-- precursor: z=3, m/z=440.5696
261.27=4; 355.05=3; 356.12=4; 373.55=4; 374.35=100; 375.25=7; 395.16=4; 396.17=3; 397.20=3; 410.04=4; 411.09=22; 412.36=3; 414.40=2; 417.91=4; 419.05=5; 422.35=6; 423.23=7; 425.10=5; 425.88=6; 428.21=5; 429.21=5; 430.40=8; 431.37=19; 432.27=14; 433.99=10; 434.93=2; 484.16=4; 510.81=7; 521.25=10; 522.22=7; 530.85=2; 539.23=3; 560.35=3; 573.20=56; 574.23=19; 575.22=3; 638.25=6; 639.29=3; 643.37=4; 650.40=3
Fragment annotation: {"650.40": "y5+", "374.35": "y6++ +P"}
Ranking:
#1 SSSPITPQFLSR, probability 90%
Chemical formula: C58H94N16O19 | Monoisotopic mass: 1318.6881 Da | Precursor mass error: -0.9 ppm | Share of listed intensity explained: 26% | Cleavages seen: 2 of 11 | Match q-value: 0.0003 | Source protein: Uncharacterized protein (Tmem45a2, Q8CEZ6) | Location: 52-63 | Precursor neutral mass: 1318.687 Da

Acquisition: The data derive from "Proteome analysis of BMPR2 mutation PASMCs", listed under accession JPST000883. Sampled organism(s): Mus musculus. Recorded for this sample: material: pulmonary artery smooth muscle cells; treatment: hypoxia. The protein sample was treated with trypsin for digestion. MS/MS acquired on Orbitrap Fusion ETD. Fragment m/z values are accurate only to about 0.5.